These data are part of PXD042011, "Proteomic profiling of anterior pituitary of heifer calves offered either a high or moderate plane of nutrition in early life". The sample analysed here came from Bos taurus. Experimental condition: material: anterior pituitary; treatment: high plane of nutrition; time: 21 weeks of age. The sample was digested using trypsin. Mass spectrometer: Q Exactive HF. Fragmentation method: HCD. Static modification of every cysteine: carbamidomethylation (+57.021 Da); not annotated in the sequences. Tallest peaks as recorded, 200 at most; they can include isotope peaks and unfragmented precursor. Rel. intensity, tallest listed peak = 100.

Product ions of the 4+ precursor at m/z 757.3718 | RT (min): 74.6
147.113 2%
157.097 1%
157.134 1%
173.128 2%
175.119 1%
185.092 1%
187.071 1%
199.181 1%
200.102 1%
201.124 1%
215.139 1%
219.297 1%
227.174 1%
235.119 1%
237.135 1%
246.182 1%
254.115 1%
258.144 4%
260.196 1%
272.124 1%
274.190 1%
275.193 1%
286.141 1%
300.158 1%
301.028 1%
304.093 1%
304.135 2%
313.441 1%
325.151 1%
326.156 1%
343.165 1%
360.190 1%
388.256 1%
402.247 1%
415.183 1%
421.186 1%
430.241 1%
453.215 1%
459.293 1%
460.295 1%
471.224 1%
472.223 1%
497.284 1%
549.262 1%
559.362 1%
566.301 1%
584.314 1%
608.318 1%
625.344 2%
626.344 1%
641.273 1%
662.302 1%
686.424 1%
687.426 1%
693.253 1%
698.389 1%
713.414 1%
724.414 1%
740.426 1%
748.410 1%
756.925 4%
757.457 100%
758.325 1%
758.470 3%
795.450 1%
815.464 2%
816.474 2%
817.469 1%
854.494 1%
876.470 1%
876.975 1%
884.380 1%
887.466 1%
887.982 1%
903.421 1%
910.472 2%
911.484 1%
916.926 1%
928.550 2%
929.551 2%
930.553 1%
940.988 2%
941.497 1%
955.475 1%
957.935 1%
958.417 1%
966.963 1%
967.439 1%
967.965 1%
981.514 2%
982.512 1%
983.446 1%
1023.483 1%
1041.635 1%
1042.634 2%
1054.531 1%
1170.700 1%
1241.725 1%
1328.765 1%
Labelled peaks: 147.113 y1 +K; 246.182 y2 +V; 497.284 y4 +NH; 625.344 y5 +Q; 724.414 y6 +V; 795.450 y7 +A; 910.472 y8 +D; 981.514 y9 +A; 887.466 y16²⁺; 187.071 b2 +DA; 421.186 b4 +PH; 641.273 b6 +YG; 884.380 b8 +WG; 983.446 b9 +V; 966.963 b18²⁺; 1023.483 b19²⁺ +L; 608.318 y5-NH3; 957.935 b18-H2O²⁺; 958.417 b18-NH3²⁺; 286.141 int(DAV); 300.158 int(LAD); 626.344 y5+i; 911.484 y8+i; 982.512 y9+i
Peptide: DAPHYGWGVAQAPHSWATLADAVQNHVK
How sure: 99%
Runners-up: none
Mods: none | Molecular formula: C137H196N40O39 | Precursor error: -0.1 ppm | Bond coverage: 15 of 27 | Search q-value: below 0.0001 | Protein match: Thioredoxin reductase 2, mitochondrial (TXNRD2, Q9N2I8) | Organism: Bos taurus | Observed mass: 3025.458 Da
Looks chimeric with: SPSAQLLEQVAQLK/2 at m/z 756.43, with 185.092 b2; 260.196 y2; 272.124 b3; 343.165 b4; 388.256 y3; 459.293 y4; 471.224 b5; 686.424 y6; 815.464 y7; 928.550 y8; 1041.635 y9